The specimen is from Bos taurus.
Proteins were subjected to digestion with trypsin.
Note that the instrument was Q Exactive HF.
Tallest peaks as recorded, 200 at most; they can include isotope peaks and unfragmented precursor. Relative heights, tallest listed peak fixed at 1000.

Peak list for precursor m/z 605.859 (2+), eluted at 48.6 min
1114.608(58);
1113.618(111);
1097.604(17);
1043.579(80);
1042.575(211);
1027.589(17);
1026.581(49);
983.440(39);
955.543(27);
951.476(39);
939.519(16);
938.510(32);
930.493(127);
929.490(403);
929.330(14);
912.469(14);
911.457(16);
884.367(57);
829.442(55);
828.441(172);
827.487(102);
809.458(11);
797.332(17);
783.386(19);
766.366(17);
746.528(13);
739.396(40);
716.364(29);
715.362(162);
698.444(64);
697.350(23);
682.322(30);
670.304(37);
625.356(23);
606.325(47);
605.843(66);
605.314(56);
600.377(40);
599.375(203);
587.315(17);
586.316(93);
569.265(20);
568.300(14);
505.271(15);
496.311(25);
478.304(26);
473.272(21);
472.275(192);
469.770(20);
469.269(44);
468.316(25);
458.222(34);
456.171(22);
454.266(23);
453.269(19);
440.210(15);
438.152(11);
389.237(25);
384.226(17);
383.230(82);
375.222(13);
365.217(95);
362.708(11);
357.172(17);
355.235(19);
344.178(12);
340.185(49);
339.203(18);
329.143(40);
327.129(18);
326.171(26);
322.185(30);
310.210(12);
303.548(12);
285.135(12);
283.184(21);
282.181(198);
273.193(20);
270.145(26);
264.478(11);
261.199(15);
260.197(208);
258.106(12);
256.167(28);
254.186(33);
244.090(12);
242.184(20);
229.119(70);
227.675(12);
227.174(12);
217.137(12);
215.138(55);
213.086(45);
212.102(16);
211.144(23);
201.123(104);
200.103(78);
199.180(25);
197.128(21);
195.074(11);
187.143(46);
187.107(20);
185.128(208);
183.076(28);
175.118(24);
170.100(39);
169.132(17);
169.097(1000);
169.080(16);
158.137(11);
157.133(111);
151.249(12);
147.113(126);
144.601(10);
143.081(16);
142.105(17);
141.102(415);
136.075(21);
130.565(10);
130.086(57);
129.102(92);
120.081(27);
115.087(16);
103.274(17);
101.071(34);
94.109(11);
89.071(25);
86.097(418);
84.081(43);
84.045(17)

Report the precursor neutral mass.
Computed: 1209.703 Da. Method: (m/z − 1.00728) × 2.

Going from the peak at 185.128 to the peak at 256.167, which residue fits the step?
Measured gap 71.039 versus residue mass 71.037: a match to alanine (A).

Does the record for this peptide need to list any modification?
No.

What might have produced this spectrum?
IAAQEVPIEIK
Confidence: highly likely, 90%

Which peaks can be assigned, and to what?
* 147.113 = y1
* 260.197 = y2
* 389.237 = y3
* 599.375 = y5
* 698.444 = y6
* 827.487 = y7
* 955.543 = y8
* 1026.581 = y9
* 185.128 = b2
* 256.167 = b3
* 384.226 = b4
* 129.102 = y1-18
* 130.086 = y1-17
* 242.184 = y2-18
* 938.510 = y8-17
* 469.269 = y8-18^2
* 157.133 = a2
* 310.210 = VPI internal
* 326.171 = EVP internal
* 329.143 = AQE internal
* 340.185 = PIE internal
* 453.269 = PIEI internal
* 84.045 = immonium E-18
* 84.081 = immonium K-17
* 86.097 = immonium L/I
* 101.071 = immonium Q
* 158.137 = a2 M+1
* 261.199 = y2 M+1
* 469.770 = y8-18^2 M+1
* 600.377 = y5 M+1
* 939.519 = y8-17 M+1
* 1027.589 = y9 M+1

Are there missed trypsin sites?
Count: 0.

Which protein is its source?
Acyl-coenzyme A thioesterase 8 (ACOT8, F6RWU6), residues 176 to 186.

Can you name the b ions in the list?
b2, b3 and b4.